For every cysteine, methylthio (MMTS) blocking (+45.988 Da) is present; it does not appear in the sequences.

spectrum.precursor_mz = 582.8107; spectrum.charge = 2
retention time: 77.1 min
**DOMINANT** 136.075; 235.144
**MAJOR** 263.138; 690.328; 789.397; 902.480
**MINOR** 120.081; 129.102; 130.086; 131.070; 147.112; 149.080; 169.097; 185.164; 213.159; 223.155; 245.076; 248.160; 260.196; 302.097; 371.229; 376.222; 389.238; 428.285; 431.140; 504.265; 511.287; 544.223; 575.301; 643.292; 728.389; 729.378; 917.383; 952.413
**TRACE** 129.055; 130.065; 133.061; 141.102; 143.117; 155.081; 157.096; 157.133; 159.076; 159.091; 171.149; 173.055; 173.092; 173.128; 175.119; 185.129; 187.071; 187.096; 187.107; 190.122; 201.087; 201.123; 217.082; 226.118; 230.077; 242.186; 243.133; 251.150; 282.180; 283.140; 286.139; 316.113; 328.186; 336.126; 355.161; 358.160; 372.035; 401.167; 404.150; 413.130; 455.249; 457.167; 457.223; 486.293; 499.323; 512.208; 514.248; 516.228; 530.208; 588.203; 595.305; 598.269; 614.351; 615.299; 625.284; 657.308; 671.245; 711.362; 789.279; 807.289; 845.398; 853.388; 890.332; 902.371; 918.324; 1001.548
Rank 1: YVLVDADELK - 99%
Modifications: none
Calculated monoisotopic mass: 1163.6074 Da
Error: -0.5 ppm
Matched intensity: 69%
Bond coverage: 9 of 9
Precursor neutral mass: 1163.607 Da
Marked peaks:
| m/z | ion |
|---|---|
| 129.102 | y1-H2O |
| 130.086 | y1-NH3 |
| 136.075 | imm Y |
| 147.112 | y1 |
| 159.076 | int. DA-CO |
| 185.164 | int. VL-CO |
| 187.071 | int. DA |
| 213.159 | int. VL |
| 217.082 | int. DE-CO |
| 235.144 | a2 |
| 242.186 | y2-H2O |
| 243.133 | int. EL |
| 245.076 | int. DE |
| 260.196 | y2 |
| 263.138 | b2 |
| 286.139 | int. VDA |
| 302.097 | int. DAD |
| 316.113 | int. ADE |
| 328.186 | int. LVD |
| 358.160 | int. DEL |
| 371.229 | y3-H2O |
| 376.222 | b3 |
| 389.238 | y3 |
| 401.167 | int. VDAD |
| 431.140 | int. DADE |
| 504.265 | y4 |
| 575.301 | y5 |
| 690.328 | y6 |
| 789.397 | y7 |
| 902.480 | y8 |
| 1001.548 | y9 |

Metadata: The sample was prepared from Marchantia polymorpha. Digested with trypsin. Recorded with HCD fragmentation (instrument: Orbitrap Exploris 480).